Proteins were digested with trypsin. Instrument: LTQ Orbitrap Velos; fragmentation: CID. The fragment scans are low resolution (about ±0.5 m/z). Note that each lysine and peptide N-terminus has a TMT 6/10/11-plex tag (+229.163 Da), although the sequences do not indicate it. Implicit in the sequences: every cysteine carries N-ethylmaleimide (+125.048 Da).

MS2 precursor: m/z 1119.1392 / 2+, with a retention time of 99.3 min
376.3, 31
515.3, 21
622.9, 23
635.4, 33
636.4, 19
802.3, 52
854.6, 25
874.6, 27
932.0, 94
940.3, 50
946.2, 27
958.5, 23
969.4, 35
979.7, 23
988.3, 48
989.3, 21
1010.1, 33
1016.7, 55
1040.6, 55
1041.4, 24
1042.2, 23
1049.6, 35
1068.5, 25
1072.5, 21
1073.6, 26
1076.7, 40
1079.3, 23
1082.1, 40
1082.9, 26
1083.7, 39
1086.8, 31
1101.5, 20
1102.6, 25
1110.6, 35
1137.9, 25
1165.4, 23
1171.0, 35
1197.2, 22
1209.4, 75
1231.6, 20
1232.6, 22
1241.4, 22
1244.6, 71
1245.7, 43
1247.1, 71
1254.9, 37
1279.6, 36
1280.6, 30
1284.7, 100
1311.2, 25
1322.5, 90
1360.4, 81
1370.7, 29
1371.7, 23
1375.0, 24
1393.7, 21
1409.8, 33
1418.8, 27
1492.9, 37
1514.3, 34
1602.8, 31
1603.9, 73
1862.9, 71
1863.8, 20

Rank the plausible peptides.
EFEPLLNWMKDK
Probability: 99%

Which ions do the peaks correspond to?
376.3 y1; 635.4 b3; 802.3 y9^2; 940.3 y11^2; 958.5 b6; 979.7 y4; 1072.5 b7; 1279.6 y6; 1280.6 y6 13C; 1602.8 y9

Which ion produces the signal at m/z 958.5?
m/z 958.5 is due to b6, that is, the first 6 residues (EFEPLL), charge 1+.